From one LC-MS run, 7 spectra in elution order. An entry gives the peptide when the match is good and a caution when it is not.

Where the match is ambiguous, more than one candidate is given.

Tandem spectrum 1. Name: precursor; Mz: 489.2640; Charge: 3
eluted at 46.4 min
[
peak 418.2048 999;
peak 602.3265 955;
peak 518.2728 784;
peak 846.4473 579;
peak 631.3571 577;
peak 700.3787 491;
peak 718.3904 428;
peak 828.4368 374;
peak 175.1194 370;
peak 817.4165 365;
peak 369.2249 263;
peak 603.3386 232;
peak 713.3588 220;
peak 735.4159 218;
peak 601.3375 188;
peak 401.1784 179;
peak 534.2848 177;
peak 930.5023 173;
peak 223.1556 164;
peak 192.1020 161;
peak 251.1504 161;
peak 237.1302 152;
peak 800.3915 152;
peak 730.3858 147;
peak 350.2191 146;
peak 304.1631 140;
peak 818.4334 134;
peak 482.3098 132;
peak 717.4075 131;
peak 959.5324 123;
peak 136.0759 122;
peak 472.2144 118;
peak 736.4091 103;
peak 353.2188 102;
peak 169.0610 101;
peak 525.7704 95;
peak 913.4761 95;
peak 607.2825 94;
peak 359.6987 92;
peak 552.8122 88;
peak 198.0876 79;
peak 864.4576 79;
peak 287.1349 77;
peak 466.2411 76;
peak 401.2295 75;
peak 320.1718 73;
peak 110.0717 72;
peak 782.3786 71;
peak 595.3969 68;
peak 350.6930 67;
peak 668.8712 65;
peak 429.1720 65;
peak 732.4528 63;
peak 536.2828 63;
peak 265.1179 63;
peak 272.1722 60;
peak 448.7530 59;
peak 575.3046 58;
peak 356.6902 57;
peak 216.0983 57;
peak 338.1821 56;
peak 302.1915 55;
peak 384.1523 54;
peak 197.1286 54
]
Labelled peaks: immonium H (110.0717) | b2-H2O (169.0610) | y1 (175.1194) | SQ-H2O internal (198.0876) | SQ internal (216.0983) | HI-CO internal (223.1556) | HI internal (251.1504) | y2-NH3 (287.1349) | y2 (304.1631) | HIS-H2O internal (320.1718) | HIS internal (338.1821) | LVH internal (350.2191) | y6-H2O++ (356.6902) | b7-H2O++ (359.6987) | y3-NH3 (401.1784) | y3 (418.2048) | HISQ internal (466.2411) | y4-NH3 (472.2144) | b5-H2O (518.2728) | y9-NH3++ (525.7704) | y9++ (534.2848) | b5 (536.2828) | y10-NH3++ (575.3046) | y5 (602.3265) | b6-H2O (631.3571) | y12++ (668.8712) | y6-NH3 (713.3588) | b7-H2O (718.3904) | y6 (730.3858) | y7-NH3 (800.3915) | y7 (817.4165) | b8-H2O (846.4473) | b8 (864.4576) | y8-NH3 (913.4761) | y8 (930.5023) | b9-H2O (959.5324)
Proposed peptides:
#1 EGLVHISQLANER (prob. 99%)
Molecular formula: C62H104N20O21
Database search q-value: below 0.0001
Apparently also in the isolation window: YTPGLSDHIIPPR/3 at m/z 489.26, with b2 (265.1179) | y2 (272.1722) | y3 (369.2249) | y4 (482.3098) | y5 (595.3969) | y6 (732.4528)

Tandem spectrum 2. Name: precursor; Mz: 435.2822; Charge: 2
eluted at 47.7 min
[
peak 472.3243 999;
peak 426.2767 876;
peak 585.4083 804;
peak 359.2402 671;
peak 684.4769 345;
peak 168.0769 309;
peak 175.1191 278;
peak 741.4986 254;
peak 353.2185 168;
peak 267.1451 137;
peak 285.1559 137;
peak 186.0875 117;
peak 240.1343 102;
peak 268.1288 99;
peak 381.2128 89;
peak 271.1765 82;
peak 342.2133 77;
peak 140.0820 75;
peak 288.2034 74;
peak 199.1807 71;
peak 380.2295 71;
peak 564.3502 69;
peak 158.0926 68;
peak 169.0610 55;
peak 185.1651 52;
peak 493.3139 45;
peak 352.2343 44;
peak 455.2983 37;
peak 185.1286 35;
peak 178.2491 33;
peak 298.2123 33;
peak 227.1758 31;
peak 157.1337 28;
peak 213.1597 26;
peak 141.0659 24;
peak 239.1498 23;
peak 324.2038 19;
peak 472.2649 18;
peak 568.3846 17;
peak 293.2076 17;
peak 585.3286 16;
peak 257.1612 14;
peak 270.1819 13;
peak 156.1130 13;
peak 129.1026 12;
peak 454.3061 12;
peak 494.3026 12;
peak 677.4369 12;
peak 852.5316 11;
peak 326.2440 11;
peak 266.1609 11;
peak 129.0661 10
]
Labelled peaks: IA-CO internal (157.1337) | a2 (158.0926) | b2-H2O (168.0769) | b2-NH3 (169.0610) | y1 (175.1191) | IA internal (185.1286) | VI-CO internal (185.1651) | b2 (186.0875) | II-CO internal (199.1807) | VI internal (213.1597) | II internal (227.1758) | a3 (257.1612) | b3-H2O (267.1451) | b3-NH3 (268.1288) | GVI internal (270.1819) | y2-NH3 (271.1765) | b3 (285.1559) | y2 (288.2034) | y5++ (293.2076) | IIA internal (298.2123) | VII internal (326.2440) | y3-NH3 (342.2133) | y3 (359.2402) | b4-H2O (380.2295) | b4-NH3 (381.2128) | p-H2O++ (426.2767) | y4-NH3 (455.2983) | y4 (472.3243) | b5-H2O (493.3139) | b5-NH3 (494.3026) | b6-H2O (564.3502) | y5-NH3 (568.3846) | y5 (585.4083) | b7-H2O (677.4369) | y6 (684.4769) | y7 (741.4986)
Proposed peptides:
#1 QGVIIALR (prob. 99%)
Molecular formula: C39H72N12O10
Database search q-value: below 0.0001

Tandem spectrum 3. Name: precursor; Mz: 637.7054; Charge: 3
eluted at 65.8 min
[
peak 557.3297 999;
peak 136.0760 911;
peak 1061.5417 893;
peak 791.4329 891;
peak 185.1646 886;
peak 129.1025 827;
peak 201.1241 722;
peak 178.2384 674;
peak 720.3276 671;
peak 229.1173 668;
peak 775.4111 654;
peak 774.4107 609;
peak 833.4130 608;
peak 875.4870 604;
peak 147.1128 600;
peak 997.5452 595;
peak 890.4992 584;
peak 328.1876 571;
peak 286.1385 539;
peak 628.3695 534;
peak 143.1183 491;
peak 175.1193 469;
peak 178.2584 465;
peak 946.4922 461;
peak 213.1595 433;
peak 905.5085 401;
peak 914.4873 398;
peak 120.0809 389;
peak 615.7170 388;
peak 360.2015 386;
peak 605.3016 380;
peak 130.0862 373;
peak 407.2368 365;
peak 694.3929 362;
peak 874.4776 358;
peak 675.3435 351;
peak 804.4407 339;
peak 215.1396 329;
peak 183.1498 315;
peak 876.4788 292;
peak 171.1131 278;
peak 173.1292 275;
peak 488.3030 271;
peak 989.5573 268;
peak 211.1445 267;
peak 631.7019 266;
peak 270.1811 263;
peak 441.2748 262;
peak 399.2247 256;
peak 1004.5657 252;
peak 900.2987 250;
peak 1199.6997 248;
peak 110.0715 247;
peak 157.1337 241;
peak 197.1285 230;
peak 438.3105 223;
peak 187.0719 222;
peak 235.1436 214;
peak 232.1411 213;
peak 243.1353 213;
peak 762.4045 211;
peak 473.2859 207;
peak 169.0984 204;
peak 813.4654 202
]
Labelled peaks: y1-H2O (129.1025) | y1-NH3 (130.0862) | immonium Y (136.0760) | y1 (147.1128) | KPLV internal (438.3105) | y5 (557.3297) | y6 (628.3695) | p-H2O+++ (631.7019) | b7-H2O (694.3929) | y7-NH3 (774.4107) | y7 (791.4329) | b17-NH3++ (874.4776) | y8 (890.4992) | b9-NH3 (905.5085) | y9 (989.5573) | b10-NH3 (1004.5657) | y11 (1199.6997)
Proposed peptides:
#1 QPGSTIKPLVVYAPALEK (prob. 90%)
Molecular formula: C89H147N21O25
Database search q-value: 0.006

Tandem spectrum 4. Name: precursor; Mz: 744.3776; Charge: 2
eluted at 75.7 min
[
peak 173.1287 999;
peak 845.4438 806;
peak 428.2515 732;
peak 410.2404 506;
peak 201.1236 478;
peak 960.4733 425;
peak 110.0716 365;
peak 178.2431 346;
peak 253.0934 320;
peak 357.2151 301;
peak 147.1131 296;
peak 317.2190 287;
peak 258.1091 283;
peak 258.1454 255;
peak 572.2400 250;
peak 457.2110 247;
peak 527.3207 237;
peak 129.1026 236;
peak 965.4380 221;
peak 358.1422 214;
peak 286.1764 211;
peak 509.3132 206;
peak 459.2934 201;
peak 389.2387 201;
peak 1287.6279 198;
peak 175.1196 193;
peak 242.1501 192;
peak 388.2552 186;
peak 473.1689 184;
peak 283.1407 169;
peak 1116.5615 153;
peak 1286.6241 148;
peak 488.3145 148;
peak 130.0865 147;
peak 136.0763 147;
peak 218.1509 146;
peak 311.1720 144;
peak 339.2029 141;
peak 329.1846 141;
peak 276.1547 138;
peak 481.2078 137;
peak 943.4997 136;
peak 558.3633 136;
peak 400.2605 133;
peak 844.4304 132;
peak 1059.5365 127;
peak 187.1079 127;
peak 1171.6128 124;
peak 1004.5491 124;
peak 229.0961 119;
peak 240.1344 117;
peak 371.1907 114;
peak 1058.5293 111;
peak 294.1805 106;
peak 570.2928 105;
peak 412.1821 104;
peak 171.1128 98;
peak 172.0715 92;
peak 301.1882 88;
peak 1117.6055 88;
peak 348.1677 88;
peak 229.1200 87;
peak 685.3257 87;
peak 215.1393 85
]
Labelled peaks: y1-H2O (129.1026) | y1-NH3 (130.0865) | y1 (147.1131) | a2 (173.1287) | b2 (201.1236) | b3-H2O (240.1344) | b3 (258.1454) | y2 (276.1547) | PME internal (358.1422) | y3 (389.2387) | b5-NH3 (412.1821) | PMEV internal (457.2110) | DPME internal (473.1689) | PMEVI internal (570.2928) | y7 (845.4438) | y8 (960.4733) | y9 (1059.5365) | y10 (1116.5615) | y12 (1287.6279)
Proposed peptides:
#1 SLGNGVDPMEVIEK (prob. 99%)
Molecular formula: C63H106N16O23S
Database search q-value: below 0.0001

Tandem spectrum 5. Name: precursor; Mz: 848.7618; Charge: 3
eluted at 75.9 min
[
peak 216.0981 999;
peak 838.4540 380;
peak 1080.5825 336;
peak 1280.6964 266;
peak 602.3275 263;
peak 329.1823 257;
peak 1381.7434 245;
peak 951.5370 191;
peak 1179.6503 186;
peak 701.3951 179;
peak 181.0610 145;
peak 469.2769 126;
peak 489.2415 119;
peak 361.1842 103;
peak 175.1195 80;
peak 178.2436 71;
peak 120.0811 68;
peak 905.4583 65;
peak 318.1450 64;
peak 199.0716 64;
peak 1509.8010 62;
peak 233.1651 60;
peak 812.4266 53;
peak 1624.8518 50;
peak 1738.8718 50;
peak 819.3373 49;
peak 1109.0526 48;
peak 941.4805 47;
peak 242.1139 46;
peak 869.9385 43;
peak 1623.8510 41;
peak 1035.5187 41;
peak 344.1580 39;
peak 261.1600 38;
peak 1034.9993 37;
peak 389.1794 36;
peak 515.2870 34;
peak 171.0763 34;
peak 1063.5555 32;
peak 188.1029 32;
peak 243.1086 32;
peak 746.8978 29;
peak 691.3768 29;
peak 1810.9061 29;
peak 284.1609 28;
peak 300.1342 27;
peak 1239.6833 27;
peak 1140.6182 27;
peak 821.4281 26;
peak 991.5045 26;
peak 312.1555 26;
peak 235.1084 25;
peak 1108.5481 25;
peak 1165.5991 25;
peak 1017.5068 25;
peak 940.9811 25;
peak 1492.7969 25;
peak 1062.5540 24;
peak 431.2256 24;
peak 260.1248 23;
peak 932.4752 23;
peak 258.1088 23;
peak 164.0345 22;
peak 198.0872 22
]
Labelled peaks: immonium F (120.0811) | y1 (175.1195) | a2 (188.1029) | b2-H2O (198.0872) | b2-NH3 (199.0716) | b2 (216.0981) | IF-CO internal (233.1651) | FS internal (235.1084) | STA-H2O internal (242.1139) | NQ internal (243.1086) | AAD internal (258.1088) | STA internal (260.1248) | IF internal (261.1600) | b3-NH3 (312.1555) | b3 (329.1823) | y3-NH3 (344.1580) | y3 (361.1842) | y4 (489.2415) | y5 (602.3275) | y12++ (691.3768) | y6 (701.3951) | y13-NH3++ (746.8978) | y14++ (812.4266) | y7-NH3 (821.4281) | y7 (838.4540) | y15++ (869.9385) | y16++ (905.4583) | y17++ (940.9811) | y17++ iso1 (941.4805) | y8 (951.5370) | y18++ (991.5045) | y9-NH3 (1063.5555) | y9 (1080.5825) | y20++ (1108.5481) | y20++ iso1 (1109.0526) | y10 (1179.6503) | y11 (1280.6964) | y12 (1381.7434) | y13 (1509.8010) | y14 (1623.8510) | y14 iso1 (1624.8518) | y15 (1738.8718)
Proposed peptides:
#1 SQIFSTAADNQTTVEIHVLQGER (prob. 99%)
Molecular formula: C108H174N32O39
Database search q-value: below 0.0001

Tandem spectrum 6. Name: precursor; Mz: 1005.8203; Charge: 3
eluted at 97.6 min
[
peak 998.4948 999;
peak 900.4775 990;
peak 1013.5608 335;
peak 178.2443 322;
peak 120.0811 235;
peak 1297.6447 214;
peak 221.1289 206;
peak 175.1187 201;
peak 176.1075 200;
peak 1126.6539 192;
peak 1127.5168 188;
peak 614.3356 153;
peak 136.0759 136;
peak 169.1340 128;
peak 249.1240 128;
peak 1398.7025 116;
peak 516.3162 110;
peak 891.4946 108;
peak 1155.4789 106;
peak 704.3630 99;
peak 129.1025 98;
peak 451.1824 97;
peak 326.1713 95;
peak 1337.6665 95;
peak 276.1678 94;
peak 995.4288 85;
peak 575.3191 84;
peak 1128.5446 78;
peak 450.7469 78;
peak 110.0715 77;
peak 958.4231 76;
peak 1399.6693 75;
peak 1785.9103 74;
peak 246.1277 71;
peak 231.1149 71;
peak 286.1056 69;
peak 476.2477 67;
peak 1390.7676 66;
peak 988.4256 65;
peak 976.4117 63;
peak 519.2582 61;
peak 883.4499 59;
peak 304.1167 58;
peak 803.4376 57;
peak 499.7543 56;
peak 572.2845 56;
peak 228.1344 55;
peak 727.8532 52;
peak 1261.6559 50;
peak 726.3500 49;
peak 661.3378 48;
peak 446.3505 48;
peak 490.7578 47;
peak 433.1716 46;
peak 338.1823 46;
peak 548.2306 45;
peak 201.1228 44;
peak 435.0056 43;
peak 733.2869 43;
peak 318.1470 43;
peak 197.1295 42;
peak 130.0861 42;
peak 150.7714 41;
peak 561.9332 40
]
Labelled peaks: immonium H (110.0715) | immonium F (120.0811) | immonium Y (136.0759) | y1 (175.1187) | a2 (221.1289) | b2-H2O (231.1149) | b2 (249.1240) | TSD-H2O internal (286.1056) | TSD internal (304.1167) | b3-H2O (318.1470) | y2 (338.1823) | b4-H2O (433.1716) | b4 (451.1824) | y8++ (499.7543) | y4 (614.3356) | y5-NH3 (726.3500) | y8 (998.4948) | y11 (1297.6447) | y12 (1398.7025)
Proposed peptides:
#1 FTSDLGDMNIHTATLTGLEPGTEYIYR (prob. 90%)
Molecular formula: C133H203N33O45S
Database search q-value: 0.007

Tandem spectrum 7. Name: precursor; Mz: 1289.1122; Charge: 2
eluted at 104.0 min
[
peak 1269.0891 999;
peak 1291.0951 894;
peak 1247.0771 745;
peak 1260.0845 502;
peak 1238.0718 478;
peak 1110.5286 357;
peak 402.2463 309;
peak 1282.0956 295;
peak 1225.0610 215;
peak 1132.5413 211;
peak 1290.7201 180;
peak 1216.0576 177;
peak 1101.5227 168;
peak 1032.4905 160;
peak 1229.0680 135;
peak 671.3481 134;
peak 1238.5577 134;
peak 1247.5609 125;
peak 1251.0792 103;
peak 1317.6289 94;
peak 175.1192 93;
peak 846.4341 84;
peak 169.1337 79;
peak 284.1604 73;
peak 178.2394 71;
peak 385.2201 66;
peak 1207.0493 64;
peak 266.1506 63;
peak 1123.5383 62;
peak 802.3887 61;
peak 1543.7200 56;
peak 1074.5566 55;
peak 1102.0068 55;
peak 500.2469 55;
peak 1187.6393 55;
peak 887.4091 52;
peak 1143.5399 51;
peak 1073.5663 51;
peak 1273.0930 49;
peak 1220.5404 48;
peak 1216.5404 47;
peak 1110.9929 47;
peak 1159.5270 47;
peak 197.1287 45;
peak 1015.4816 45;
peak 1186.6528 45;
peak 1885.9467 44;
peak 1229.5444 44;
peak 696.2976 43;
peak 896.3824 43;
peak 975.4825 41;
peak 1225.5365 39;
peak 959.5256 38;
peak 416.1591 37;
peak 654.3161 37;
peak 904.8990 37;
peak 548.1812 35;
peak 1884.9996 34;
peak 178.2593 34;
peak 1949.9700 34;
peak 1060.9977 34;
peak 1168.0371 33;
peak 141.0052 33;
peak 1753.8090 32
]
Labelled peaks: y8 (846.4341) | y9 (959.5256) | y10 (1073.5663) | y11 (1186.6528)
Proposed peptides:
#1 SGAPVSMPGMM[Oxidation]DTILNLGLNDNSVK (prob. 20%)
#2 SGAPVSM[Oxidation]PGMMDTILNLGLNDNSVK (prob. 20%)
#3 SGAPVSMPGM[Oxidation]MDTILNLGLNDNSVK (prob. 15%)
These differ only in where the modification sits.

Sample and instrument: Species: Moorella thermoacetica ATCC 39073. Proteins extracted with 1% SDS and 8 M urea, sonicated, trypsin digested, C18 spin column cleanup; EASY-nano-LC 1200 coupled to Orbitrap Fusion Lumos, DDA, label-free. Sample details: strain: ATCC 39073. Enzyme: trypsin. The instrument was Orbitrap Fusion Lumos, and the fragmentation method was HCD.